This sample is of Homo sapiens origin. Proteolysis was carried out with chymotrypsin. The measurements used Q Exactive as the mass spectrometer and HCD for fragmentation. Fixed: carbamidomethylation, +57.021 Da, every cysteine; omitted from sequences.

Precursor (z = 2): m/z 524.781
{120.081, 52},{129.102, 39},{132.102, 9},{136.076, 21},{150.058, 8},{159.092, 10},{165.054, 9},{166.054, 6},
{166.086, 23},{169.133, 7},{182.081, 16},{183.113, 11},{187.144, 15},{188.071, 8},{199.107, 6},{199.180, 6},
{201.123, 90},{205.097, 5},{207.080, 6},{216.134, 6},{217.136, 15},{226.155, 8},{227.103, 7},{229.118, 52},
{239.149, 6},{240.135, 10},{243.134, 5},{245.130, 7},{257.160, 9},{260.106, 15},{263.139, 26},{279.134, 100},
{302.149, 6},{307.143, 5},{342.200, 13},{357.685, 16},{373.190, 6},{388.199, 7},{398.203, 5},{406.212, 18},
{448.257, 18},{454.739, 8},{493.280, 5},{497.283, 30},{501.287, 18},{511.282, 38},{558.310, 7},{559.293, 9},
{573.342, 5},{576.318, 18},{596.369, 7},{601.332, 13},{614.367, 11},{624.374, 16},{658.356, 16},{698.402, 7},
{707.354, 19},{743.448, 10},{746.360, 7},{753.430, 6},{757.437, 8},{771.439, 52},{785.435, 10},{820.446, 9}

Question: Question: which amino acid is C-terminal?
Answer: Methionine, i.e. M.

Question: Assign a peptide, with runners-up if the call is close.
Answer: DLLMQKIGM
Confidence in the match: almost certain, 99%
Alternative assignments: none in contention

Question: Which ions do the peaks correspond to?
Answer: 150.058 y1, 201.123 a2, 207.080 y2, 229.118 b2, 342.200 b3, 373.190 int(LMQ), 388.199 int(MQK), 448.257 y4, 501.287 int(LMQK), 559.293 y5-NH3, 576.318 y5, 707.354 y6, 820.446 y7